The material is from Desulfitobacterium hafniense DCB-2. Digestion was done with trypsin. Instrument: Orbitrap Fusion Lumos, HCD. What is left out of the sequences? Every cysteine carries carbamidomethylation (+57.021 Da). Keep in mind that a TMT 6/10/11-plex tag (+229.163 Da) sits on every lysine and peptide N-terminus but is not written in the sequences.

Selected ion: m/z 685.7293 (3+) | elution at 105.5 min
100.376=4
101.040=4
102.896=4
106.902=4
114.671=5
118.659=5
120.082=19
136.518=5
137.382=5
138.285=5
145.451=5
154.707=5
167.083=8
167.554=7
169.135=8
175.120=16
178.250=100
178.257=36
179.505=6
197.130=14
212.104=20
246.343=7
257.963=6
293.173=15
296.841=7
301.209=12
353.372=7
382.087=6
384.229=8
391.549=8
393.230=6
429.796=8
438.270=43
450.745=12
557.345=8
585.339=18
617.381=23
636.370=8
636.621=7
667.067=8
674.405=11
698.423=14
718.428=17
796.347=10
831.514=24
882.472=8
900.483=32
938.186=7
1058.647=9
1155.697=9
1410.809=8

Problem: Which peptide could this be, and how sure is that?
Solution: AHFLSDPNLITPVFVR
Probability correct: 99%

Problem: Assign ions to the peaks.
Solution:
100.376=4 n/a
101.040=4 n/a
102.896=4 n/a
106.902=4 n/a
114.671=5 n/a
118.659=5 n/a
120.082=19 imm(F)
136.518=5 n/a
137.382=5 n/a
138.285=5 n/a
145.451=5 n/a
154.707=5 n/a
167.083=8 n/a
167.554=7 n/a
169.135=8 int PV-CO
175.120=16 y1
178.250=100 n/a
178.257=36 n/a
179.505=6 n/a
197.130=14 int PV
212.104=20 int PN
246.343=7 n/a
257.963=6 n/a
293.173=15 b3++
296.841=7 n/a
301.209=12 b1
353.372=7 n/a
382.087=6 n/a
384.229=8 b5-H2O++
391.549=8 n/a
393.230=6 b5++
429.796=8 n/a
438.270=43 b2
450.745=12 b6++
557.345=8 a3
585.339=18 b3
617.381=23 y5
636.370=8 n/a
636.621=7 n/a
667.067=8 n/a
674.405=11 n/a
698.423=14 b4
718.428=17 y6
796.347=10 n/a
831.514=24 y7
882.472=8 b6-H2O
900.483=32 b6
938.186=7 n/a
1058.647=9 y9
1155.697=9 y10
1410.809=8 n/a

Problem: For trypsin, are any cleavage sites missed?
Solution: No, none.

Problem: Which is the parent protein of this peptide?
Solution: Catalase (Dhaf_1646, B8FPG7), residues 95 to 110.